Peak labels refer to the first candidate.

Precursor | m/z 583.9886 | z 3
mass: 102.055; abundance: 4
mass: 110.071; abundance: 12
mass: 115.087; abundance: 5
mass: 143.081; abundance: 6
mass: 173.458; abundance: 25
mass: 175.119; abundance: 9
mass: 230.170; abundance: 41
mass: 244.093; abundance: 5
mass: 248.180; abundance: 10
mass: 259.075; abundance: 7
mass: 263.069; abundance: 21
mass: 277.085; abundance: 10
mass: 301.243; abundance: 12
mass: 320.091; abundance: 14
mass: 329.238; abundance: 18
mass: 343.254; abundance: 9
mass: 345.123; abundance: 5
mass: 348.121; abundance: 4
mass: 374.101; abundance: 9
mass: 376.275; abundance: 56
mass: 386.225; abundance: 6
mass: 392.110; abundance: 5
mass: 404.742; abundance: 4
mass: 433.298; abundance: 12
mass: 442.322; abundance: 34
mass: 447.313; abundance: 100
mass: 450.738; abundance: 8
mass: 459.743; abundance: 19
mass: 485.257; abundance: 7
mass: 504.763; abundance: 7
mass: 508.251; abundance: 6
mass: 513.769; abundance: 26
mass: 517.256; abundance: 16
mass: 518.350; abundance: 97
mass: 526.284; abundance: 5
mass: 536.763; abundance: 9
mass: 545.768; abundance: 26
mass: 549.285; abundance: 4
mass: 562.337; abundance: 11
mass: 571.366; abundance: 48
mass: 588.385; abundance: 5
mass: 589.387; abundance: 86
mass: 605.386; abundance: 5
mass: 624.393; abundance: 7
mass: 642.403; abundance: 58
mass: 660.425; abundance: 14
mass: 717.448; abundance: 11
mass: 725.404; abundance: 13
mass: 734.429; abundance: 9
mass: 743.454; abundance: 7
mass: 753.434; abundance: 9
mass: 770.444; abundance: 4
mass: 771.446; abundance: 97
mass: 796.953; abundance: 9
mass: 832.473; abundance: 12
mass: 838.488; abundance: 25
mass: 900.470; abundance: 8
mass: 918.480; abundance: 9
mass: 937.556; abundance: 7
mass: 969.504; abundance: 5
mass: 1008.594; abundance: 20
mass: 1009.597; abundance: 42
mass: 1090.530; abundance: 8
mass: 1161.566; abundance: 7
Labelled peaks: {"y1 +K[TMT6plex]": 376.275, "y2 +A": 447.313, "y3 +A": 518.350, "y4 +A": 589.387, "y5 +A": 660.425, "y6 +G": 717.448, "y7 +D": 832.473, "b1 +[TMT6plex]-L": 343.254, "b2 +V": 442.322, "b3 +E": 571.366, "b4 +A": 642.403, "b5 +E": 771.446, "b6 +M[Oxidation]": 918.480, "b8 +DG": 1090.530, "b9 +A": 1161.566, "b4-H2O": 624.393, "b5-H2O": 753.434, "b6-H2O": 900.470, "b7-CH4SO": 969.504, "a5": 743.454, "internal AA-CO": 115.087, "internal AA": 143.081, "internal DGA": 244.093, "internal EM[Oxidation]-H2O": 259.075, "internal M[Oxidation]D": 263.069, "internal EM[Oxidation]": 277.085, "internal M[Oxidation]DG": 320.091, "internal AEM[Oxidation]": 348.121, "internal EM[Oxidation]D-H2O": 374.101, "internal EM[Oxidation]D": 392.110, "Imm-E": 102.055, "whole tag": 230.170}
Candidate: [TMT6plex]-LVEAEM[Oxidation]DGAAAAK[TMT6plex]
Certainty: near certain
Next best: none in contention
PTMs: a TMT 6/10/11-plex tag on the N-terminus, oxidation on M6 and a TMT 6/10/11-plex tag on K13 | Molecular formula: C69[13C]8H130N16[15N]2O25S | Monoisotopic mass: 1748.9384 Da | Precursor error: +3.2 ppm | Explained intensity: 67% | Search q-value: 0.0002 | Source protein: Outer dense fiber protein 2 (ODF2, Q5BJF6) | Location: 211-223 | Taxon: Homo sapiens | Precursor neutral mass: 1748.944 Da

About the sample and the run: Taxon: Homo sapiens. Recorded for this sample: material: sperm from semen; clinical group: normal. The digestion used trypsin. The mass spectrometer used was Orbitrap Fusion, with HCD as the fragmentation method.